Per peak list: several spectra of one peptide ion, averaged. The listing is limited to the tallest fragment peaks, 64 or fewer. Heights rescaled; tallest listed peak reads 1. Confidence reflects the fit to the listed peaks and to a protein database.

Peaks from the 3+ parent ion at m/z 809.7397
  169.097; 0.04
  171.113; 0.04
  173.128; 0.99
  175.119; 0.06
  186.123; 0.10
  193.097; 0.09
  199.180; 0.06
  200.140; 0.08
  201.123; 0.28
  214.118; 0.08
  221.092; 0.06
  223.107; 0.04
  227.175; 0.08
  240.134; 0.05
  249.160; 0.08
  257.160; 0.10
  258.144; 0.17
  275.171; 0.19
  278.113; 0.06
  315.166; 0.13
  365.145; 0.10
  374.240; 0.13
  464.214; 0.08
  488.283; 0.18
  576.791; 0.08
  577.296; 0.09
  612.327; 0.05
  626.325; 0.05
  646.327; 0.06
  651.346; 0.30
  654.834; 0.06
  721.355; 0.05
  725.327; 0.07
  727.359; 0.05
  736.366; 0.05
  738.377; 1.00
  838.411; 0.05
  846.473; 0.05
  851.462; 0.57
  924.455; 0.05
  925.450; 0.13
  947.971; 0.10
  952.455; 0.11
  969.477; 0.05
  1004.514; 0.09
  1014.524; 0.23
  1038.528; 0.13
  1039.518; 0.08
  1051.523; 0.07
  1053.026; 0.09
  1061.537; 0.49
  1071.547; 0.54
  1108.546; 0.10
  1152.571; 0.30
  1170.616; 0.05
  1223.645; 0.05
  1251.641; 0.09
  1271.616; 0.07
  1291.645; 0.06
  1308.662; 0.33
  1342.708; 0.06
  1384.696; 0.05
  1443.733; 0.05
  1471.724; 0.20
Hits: {"SINLM[+57.0215]EMPGLNVGYLSYNVQK": 0.65, "SINLMEM[+57.0215]PGLNVGYLSYNVQK": 0.25, "SINLME[+57.0215]MPGLNVGYLSYNVQK": 0.10}
Annotation (best match): 275.171 [y2 +QK] | 374.240 [y3 +V] | 488.283 [y4 +N] | 651.346 [y5 +Y] | 738.377 [y6 +S] | 851.462 [y7 +L] | 1014.524 [y8 +Y] | 1071.547 [y9 +G] | 1170.616 [y10 +V] | 201.123 [b2 +SI] | 315.166 [b3 +N] | 257.160 [y2-H2O] | 258.144 [y2-NH3] | 721.355 [y6-NH3] | 577.296 [y10-NH3++] | 173.128 [a2] | 171.113 [internal-GL] | 186.123 [internal-NV-CO] | 193.097 [internal-GY-CO] | 214.118 [internal-NV] | 221.092 [internal-GY] | 278.113 [internal-YN] | 365.145 [internal-SYN] | 464.214 [internal-SYNV]

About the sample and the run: The analysed material came from Escherichia coli. Fragmentation type: HCD.